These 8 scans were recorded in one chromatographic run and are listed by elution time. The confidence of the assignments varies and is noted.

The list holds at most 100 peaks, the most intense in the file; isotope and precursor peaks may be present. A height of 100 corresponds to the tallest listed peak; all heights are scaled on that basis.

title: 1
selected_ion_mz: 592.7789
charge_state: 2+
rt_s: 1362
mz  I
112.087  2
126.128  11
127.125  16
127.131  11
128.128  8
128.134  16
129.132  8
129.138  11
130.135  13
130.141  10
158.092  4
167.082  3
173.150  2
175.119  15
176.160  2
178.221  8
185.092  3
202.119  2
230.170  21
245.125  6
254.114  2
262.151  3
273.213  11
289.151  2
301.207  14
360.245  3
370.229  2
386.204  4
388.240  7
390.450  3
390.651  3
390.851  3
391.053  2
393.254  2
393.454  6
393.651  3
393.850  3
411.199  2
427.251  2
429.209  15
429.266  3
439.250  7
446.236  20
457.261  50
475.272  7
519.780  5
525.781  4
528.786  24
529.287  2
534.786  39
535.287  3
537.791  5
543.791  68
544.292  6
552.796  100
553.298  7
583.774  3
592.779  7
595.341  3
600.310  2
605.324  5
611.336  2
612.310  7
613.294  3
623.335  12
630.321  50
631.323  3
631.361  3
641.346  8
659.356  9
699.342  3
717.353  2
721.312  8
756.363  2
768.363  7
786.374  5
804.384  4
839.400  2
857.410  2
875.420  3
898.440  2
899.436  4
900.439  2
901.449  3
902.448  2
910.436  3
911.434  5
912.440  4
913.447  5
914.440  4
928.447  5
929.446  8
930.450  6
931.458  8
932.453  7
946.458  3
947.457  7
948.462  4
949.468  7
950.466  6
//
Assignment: [TMT6plex]-ASS[Phospho]PSPSSR (prob. 0.95)
Formula: C42[13C]4H79N13[15N]O20P | Share of listed intensity explained: 53% | Bond coverage: 6 of 8 | Protein: Kinesin-like protein KIF18B (Kif18b, Q6PFD6) | Observed mass: 1183.543 Da
Labelled peaks: 175.119: y1 +R, 262.151: y2 +S, 446.236: y4 +PS, 630.321: y6 +PS, 301.207: b1 +[TMT6plex]-A, 388.240: b2 +S, 158.092: y1-17, 245.125: y2-17, 429.209: y4-17, 612.310: y6-18, 613.294: y6-17, 699.342: y7-98, 390.651: y7-17(2+), 786.374: y8-98, 370.229: b2-18, 457.261: b3-98, 641.346: b5-98, 721.312: b5-18, 273.213: a1, 360.245: a2, 543.791: precursor-98(2+), 583.774: precursor-18(2+), 592.779: precursor(2+), 167.082: int PS-18, 185.092: int PS, 112.087: Imm-R-17, 230.170: cleaved tag, 126.128: reporter, 127.125: reporter, 127.131: reporter, 128.128: reporter, 128.134: reporter, 129.132: reporter, 129.138: reporter, 130.135: reporter, 130.141: reporter, 544.292: precursor-98(2+)+i, 631.323: y6+i

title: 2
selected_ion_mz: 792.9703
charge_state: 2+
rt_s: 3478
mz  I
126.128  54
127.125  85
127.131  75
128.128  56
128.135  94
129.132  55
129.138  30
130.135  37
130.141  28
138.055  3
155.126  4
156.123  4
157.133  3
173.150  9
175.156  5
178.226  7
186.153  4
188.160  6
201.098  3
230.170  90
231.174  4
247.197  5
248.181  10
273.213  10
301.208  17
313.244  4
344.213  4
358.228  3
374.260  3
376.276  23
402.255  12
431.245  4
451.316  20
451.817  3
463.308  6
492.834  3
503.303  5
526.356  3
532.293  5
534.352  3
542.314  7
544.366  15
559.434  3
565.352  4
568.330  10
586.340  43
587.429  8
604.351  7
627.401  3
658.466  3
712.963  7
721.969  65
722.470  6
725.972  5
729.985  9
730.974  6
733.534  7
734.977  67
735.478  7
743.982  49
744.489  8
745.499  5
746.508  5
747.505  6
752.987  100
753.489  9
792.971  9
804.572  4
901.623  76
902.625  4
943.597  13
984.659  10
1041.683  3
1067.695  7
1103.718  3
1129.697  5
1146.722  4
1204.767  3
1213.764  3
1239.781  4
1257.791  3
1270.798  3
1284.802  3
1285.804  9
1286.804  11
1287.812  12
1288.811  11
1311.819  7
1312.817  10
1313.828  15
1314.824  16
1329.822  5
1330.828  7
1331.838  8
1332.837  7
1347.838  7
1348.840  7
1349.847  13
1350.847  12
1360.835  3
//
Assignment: [TMT6plex]-ATTT[Phospho]PAK[TMT6plex]K[TMT6plex] (prob. 0.99)
Formula: C59[13C]12H125N13[15N]3O21P | Share of listed intensity explained: 58% | Bond coverage: 7 of 7 | Protein: Nucleolin (Ncl, P09405) | Observed mass: 1583.926 Da
Labelled peaks: 376.276: y1 +K[TMT6plex], 733.534: y2 +K[TMT6plex], 804.572: y3 +A, 901.623: y4 +P, 451.316: y4(2+), 301.208: b1 +[TMT6plex]-A, 402.255: b2 +T, 503.303: b3 +T, 984.659: y5-98, 492.834: y5-98(2+), 586.340: b4-98, 273.213: a1, 374.260: a2, 743.982: precursor-98(2+), 792.971: precursor(2+), 526.356: int PAK[TMT6plex], 230.170: cleaved tag, 126.128: reporter, 127.125: reporter, 127.131: reporter, 128.128: reporter, 128.135: reporter, 129.132: reporter, 129.138: reporter, 130.135: reporter, 130.141: reporter, 231.174: cleaved tag+i, 451.817: y4(2+)+i, 744.489: precursor-98(2+)+i, 902.625: y4+i

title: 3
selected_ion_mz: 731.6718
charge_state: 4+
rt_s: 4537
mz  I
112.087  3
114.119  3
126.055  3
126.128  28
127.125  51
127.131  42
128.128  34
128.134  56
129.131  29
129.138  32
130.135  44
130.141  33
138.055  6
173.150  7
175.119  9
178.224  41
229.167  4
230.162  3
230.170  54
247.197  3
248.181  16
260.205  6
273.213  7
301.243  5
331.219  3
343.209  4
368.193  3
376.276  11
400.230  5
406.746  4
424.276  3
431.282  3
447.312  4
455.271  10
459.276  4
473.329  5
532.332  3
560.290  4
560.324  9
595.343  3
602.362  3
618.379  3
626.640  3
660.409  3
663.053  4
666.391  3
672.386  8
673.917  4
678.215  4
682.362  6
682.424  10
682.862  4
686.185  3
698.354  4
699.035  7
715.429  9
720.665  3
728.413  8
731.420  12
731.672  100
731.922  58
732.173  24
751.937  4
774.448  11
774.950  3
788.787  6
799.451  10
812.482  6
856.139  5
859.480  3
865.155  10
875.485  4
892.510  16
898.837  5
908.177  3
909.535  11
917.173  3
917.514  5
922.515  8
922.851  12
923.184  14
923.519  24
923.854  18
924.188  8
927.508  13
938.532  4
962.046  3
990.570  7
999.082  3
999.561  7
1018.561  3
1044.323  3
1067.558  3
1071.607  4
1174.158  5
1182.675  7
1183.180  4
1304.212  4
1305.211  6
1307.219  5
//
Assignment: [TMT6plex]-TQTPAAQPVPRPVSQARPPPNQK[TMT6plex] (prob. 0.99)
Formula: C123[13C]8H217N37[15N]2O36 | Share of listed intensity explained: 69% | Bond coverage: 12 of 22 | Protein: Parafibromin (Cdc73, Q8JZM7) | Observed mass: 2922.658 Da
Labelled peaks: 376.276: y1 +K[TMT6plex], 618.379: y3 +NQ, 715.429: y4 +P, 812.482: y5 +P, 406.746: y5(2+), 909.535: y6 +P, 455.271: y6(2+), 774.448: y12(2+), 999.082: y16(2+), 666.391: y16(3+), 1182.675: y20(2+), 788.787: y20(3+), 865.155: y22(3+) +QT, 331.219: b1 +[TMT6plex]-T, 459.276: b2 +Q, 560.324: b3 +T, 728.413: b5 +PA, 799.451: b6 +A, 927.508: b7 +Q, 672.386: b17(3+), 892.510: y6-17, 990.570: y16-17(2+), 1174.158: y20-17(2+), 999.561: b17-17(2+), 431.282: a2, 532.332: a3, 731.672: precursor(4+), 368.193: int PAAQ, 112.087: Imm-R-17, 230.170: cleaved tag, 126.128: reporter, 127.125: reporter, 127.131: reporter, 128.128: reporter, 128.134: reporter, 129.131: reporter, 129.138: reporter, 130.135: reporter, 130.141: reporter, 731.922: precursor(4+)+i, 732.173: precursor(4+)+2i, 774.950: y12(2+)+i, 1183.180: y20(2+)+i

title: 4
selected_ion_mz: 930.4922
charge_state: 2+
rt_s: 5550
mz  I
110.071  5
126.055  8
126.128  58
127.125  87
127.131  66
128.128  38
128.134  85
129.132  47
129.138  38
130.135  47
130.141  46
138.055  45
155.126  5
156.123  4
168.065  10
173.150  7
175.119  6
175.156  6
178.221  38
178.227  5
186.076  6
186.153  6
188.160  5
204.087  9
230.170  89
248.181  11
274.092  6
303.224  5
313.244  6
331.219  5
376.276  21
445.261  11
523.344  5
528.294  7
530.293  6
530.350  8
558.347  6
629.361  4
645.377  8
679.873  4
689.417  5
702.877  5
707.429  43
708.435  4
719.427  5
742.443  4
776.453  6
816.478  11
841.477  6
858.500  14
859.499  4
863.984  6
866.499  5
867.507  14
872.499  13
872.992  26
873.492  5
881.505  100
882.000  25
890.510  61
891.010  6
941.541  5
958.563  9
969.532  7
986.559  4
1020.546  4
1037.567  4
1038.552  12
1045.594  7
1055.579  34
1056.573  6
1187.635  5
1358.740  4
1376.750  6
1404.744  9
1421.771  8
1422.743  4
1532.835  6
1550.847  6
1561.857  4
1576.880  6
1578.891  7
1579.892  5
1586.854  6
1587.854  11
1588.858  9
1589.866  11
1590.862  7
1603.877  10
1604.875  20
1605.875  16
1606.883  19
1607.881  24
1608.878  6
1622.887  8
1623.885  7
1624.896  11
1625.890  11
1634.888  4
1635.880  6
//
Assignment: [TMT6plex]-TNLSGRQS[Phospho]PSFK[TMT6plex] (prob. 0.99)
Formula: C72[13C]8H133N20[15N]2O26P | Share of listed intensity explained: 59% | Bond coverage: 9 of 11 | Protein: Serine/threonine-protein phosphatase 4 regulatory subunit 3A (Ppp4r3a, Q6P2K6) | Observed mass: 1858.970 Da
Labelled peaks: 376.276: y1 +K[TMT6plex], 523.344: y2 +F, 707.429: y4 +PS, 331.219: b1 +[TMT6plex]-T, 445.261: b2 +N, 558.347: b3 +L, 645.377: b4 +S, 858.500: b6 +GR, 986.559: b7 +Q, 689.417: y4-18, 776.453: y5-98, 841.477: b6-17, 969.532: b7-17, 1055.579: b8-98, 528.294: b8-98(2+), 303.224: a1, 530.350: a3, 958.563: a7, 881.505: precursor-98(2+), 230.170: cleaved tag, 126.128: reporter, 127.125: reporter, 127.131: reporter, 128.128: reporter, 128.134: reporter, 129.132: reporter, 129.138: reporter, 130.135: reporter, 130.141: reporter, 708.435: y4+i, 859.499: b6+i, 882.000: precursor-98(2+)+i

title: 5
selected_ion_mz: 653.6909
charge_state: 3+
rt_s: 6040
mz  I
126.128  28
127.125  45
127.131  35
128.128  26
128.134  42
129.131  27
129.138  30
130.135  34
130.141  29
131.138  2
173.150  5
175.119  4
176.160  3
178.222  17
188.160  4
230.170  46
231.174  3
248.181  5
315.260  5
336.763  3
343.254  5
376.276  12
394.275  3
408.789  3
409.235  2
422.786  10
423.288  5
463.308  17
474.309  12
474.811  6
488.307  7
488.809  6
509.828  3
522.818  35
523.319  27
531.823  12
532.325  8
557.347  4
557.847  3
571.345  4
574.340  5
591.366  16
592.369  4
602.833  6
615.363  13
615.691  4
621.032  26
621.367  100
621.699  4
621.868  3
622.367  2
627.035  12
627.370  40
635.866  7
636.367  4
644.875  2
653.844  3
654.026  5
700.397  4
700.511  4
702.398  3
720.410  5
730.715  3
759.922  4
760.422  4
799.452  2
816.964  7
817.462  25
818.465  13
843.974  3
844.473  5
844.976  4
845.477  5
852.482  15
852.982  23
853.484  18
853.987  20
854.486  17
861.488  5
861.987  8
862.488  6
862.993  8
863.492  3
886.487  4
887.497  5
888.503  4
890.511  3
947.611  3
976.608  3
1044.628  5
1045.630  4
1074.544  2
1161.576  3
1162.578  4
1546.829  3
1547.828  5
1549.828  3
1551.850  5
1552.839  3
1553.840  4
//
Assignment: [TMT6plex]-LK[TMT6plex]SGMS[Phospho]PEQSK[TMT6plex] (prob. 0.99)
Formula: C73[13C]12H147N17[15N]3O27PS | Share of listed intensity explained: 57% | Bond coverage: 10 of 10 | Protein: Serine/arginine repetitive matrix protein 2 (Srrm2, Q8BTI8) | Observed mass: 1958.051 Da
Labelled peaks: 376.276: y1 +K[TMT6plex], 463.308: y2 +S, 591.366: y3 +Q, 720.410: y4 +E, 817.462: y5 +P, 409.235: y5(2+), 343.254: b1 +[TMT6plex]-L, 700.511: b2 +K[TMT6plex], 394.275: b3(2+) +S, 422.786: b4(2+) +G, 488.307: b5(2+) +M, 574.340: y3-17, 702.398: y4-18, 799.452: y5-18, 886.487: y6-98, 1074.544: y8-98, 1161.576: y9-98, 759.922: y10-98(2+), 1044.628: b6-98, 522.818: b6-98(2+), 571.345: b7-98(2+), 635.866: b8-98(2+), 315.260: a1, 621.032: precursor-98(3+), 230.170: cleaved tag, 126.128: reporter, 127.125: reporter, 127.131: reporter, 128.128: reporter, 128.134: reporter, 129.131: reporter, 129.138: reporter, 130.135: reporter, 130.141: reporter, 131.138: reporter, 231.174: cleaved tag+i, 423.288: b4(2+)+i, 488.809: b5(2+)+i, 523.319: b6-98(2+)+i, 592.369: y3+i, 636.367: b8-98(2+)+i, 760.422: y10-98(2+)+i, 818.465: y5+i, 1045.630: b6-98+i, 1162.578: y9-98+i

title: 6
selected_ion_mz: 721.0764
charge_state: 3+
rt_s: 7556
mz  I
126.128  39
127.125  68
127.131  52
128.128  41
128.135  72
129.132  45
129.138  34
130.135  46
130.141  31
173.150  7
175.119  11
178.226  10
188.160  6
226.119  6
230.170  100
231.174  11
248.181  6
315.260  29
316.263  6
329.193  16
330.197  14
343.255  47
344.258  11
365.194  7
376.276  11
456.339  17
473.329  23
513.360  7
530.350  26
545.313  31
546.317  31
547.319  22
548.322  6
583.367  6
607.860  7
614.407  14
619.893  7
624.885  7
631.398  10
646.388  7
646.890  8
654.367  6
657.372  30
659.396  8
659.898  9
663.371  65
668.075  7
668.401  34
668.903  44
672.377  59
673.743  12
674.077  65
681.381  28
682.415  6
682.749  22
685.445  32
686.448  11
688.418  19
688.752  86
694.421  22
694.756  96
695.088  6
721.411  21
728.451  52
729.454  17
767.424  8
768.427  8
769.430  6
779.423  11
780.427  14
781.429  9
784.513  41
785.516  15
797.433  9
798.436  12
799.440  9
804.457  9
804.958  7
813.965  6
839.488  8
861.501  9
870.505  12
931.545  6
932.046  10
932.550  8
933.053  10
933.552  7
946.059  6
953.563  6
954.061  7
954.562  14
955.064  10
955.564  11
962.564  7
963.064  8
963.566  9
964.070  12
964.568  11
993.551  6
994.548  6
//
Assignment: [TMT6plex]-LIGTAVPQRTS[Phospho]PTGPK[TMT6plex] (prob. 0.65); or [TMT6plex]-LIGTAVPQRT[Phospho]SPTGPK[TMT6plex] (prob. 0.35)
Protein: Microtubule-associated protein RP/EB family member 3 (Mapre3, Q6PER3) | Observed mass: 2160.207 Da
Labelled peaks, taking the likeliest candidate: 376.276: y1 +K[TMT6plex], 473.329: y2 +P, 530.350: y3 +G, 631.398: y4 +T, 728.451: y5 +P, 343.255: b1 +[TMT6plex]-L, 456.339: b2 +I, 513.360: b3 +G, 614.407: b4 +T, 685.445: b5 +A, 784.513: b6 +V, 583.367: b9(2+) +PQR, 804.457: y14-98(2+), 624.885: b10-18(2+), 668.401: b11-98(2+), 315.260: a1, 688.418: precursor-98(3+), 230.170: cleaved tag, 126.128: reporter, 127.125: reporter, 127.131: reporter, 128.128: reporter, 128.135: reporter, 129.132: reporter, 129.138: reporter, 130.135: reporter, 130.141: reporter, 231.174: cleaved tag+i, 316.263: a1+i, 344.258: b1+i, 668.903: b11-98(2+)+i, 686.448: b5+i, 729.454: y5+i, 785.516: b6+i, 804.958: y14-98(2+)+i

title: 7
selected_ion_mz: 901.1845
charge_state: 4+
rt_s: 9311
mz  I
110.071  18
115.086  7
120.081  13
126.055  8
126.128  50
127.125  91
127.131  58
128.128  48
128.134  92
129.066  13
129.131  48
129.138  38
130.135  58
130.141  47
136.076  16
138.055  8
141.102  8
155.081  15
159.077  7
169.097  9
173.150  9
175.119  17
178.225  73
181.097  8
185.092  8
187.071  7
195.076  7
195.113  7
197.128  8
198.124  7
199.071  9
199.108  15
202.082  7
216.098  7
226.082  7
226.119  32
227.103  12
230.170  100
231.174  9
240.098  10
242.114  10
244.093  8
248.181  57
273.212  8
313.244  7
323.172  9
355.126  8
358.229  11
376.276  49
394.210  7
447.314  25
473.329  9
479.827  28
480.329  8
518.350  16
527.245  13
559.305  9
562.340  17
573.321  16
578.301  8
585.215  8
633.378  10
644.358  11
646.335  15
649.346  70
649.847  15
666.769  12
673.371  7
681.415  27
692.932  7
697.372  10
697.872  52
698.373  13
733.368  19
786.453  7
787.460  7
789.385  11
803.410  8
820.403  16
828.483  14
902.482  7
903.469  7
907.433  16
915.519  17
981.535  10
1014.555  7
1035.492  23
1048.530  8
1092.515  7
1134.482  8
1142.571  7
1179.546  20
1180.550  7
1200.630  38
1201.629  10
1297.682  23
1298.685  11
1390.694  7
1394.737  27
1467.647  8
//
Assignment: [TMT6plex]-QNSSSSSQGSSSNSGGGSGIPQPPPGMSFYAAK[TMT6plex] (prob. 0.99)
Formula: C145[13C]8H239N41[15N]2O55S | Share of listed intensity explained: 64% | Bond coverage: 19 of 32 | Protein: Proteasome adapter and scaffold protein ECM29 (Ecpas, Q6PDI5) | Observed mass: 3600.709 Da
Labelled peaks: 376.276: y1 +K[TMT6plex], 447.314: y2 +A, 518.350: y3 +A, 681.415: y4 +Y, 828.483: y5 +F, 915.519: y6 +S, 1200.630: y9 +PGM, 1297.682: y10 +P, 649.346: y10(2+), 1394.737: y11 +P, 697.872: y11(2+), 358.229: b1 +[TMT6plex]-Q, 559.305: b3 +NS, 646.335: b4 +S, 733.368: b5 +S, 820.403: b6 +S, 907.433: b7 +S, 1035.492: b8 +Q, 1092.515: b9 +G, 1179.546: b10 +S, 1467.647: b13 +SSN, 202.082: int SGG, 323.172: int PQP, 120.081: Imm-F, 136.076: Imm-Y, 230.170: cleaved tag, 126.128: reporter, 127.125: reporter, 127.131: reporter, 128.128: reporter, 128.134: reporter, 129.131: reporter, 129.138: reporter, 130.135: reporter, 130.141: reporter, 231.174: cleaved tag+i, 649.847: y10(2+)+i, 698.373: y11(2+)+i, 1180.550: b10+i, 1201.629: y9+i, 1298.685: y10+i

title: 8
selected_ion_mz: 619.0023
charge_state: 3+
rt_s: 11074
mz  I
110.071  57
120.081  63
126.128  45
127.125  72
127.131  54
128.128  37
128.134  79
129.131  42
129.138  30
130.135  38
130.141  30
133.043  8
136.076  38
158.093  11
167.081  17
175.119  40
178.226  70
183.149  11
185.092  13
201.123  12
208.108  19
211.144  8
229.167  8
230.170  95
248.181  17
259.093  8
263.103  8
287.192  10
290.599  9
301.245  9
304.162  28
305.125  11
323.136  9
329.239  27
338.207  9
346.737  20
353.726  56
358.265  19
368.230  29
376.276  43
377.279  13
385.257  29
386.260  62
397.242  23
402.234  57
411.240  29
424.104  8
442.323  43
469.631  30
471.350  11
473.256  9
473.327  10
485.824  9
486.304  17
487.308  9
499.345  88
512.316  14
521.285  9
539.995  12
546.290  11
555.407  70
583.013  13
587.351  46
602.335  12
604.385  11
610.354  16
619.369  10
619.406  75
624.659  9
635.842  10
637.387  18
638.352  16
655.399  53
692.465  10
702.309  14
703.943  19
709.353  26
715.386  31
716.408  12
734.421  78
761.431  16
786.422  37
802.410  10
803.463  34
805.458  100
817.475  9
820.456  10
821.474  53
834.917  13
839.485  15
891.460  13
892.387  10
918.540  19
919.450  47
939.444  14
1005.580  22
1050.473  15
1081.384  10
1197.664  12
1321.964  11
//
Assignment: [TMT6plex]-GVLSS[Phospho]PSLAFTTPIR (prob. 0.60); or [TMT6plex]-GVLS[Phospho]SPSLAFTTPIR (prob. 0.40)
Protein: Nucleoporin NUP35 (Nup35, Q8R4R6) | Observed mass: 1853.985 Da
Labelled peaks, taking the likeliest candidate: 175.119: y1 +R, 385.257: y3 +PI, 486.304: y4 +T, 587.351: y5 +T, 734.421: y6 +F, 805.458: y7 +A, 918.540: y8 +L, 1005.580: y9 +S, 287.192: b1 +[TMT6plex]-G, 386.260: b2 +V, 499.345: b3 +L, 158.093: y1-17, 368.230: y3-17, 716.408: y6-18, 655.399: b5-98, 839.485: b7-98, 919.450: b7-18, 358.265: a2, 471.350: a3, 120.081: Imm-F, 230.170: cleaved tag, 126.128: reporter, 127.125: reporter, 127.131: reporter, 128.128: reporter, 128.134: reporter, 129.131: reporter, 129.138: reporter, 130.135: reporter, 130.141: reporter, 487.308: y4+i

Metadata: The specimen is from Mus musculus. Phosphoproteomic comparison of IRE1 knockout mouse embryonic fibroblasts with knockout cells re-expressing HA-tagged IRE1, grown in 25 mM glucose medium. Biological replicates of both genotypes were TMT-labelled, pooled and analysed in a single multiplexed run after phosphopeptide enrichment. Sample details: strain: mouse embryonic fibroblasts; material: cells; medium: 25 mM glucose medium; extract: Fe-NTA phosphopeptide enrichment; mixed genotypes: IRE1 knockout and IRE1 knockout with IRE1-HA re-expression. Peptides were generated by digestion with trypsin. Fragmentation by HCD; spectra measured on Orbitrap Fusion Lumos.